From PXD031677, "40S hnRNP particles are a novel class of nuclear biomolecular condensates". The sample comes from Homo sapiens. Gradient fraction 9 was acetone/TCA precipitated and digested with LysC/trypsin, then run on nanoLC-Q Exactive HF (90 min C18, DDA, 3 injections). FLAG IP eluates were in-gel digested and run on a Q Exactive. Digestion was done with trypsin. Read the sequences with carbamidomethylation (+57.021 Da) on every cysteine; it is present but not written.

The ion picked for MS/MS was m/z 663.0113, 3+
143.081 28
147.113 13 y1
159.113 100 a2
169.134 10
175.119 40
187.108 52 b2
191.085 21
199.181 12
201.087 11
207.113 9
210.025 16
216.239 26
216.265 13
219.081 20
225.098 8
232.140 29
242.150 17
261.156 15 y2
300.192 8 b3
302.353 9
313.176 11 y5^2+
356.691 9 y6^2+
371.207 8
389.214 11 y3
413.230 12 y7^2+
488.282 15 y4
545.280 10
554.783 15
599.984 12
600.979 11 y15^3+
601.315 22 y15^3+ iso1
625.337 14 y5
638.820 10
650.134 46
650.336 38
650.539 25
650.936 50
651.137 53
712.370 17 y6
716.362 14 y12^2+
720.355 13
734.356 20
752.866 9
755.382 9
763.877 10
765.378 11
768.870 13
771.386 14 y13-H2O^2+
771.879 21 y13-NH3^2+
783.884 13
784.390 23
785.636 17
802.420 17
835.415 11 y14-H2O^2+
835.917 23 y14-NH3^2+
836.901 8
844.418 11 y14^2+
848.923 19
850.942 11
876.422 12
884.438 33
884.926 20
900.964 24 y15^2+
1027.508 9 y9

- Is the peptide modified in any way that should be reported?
  No modification to report.

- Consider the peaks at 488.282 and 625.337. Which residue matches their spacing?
  Measured gap 137.055 versus residue mass 137.059: a match to histidine (H).

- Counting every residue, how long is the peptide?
  It has 17 residues.

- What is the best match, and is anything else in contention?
  SVLQQFKESDLSHVQNK (confidence 99%)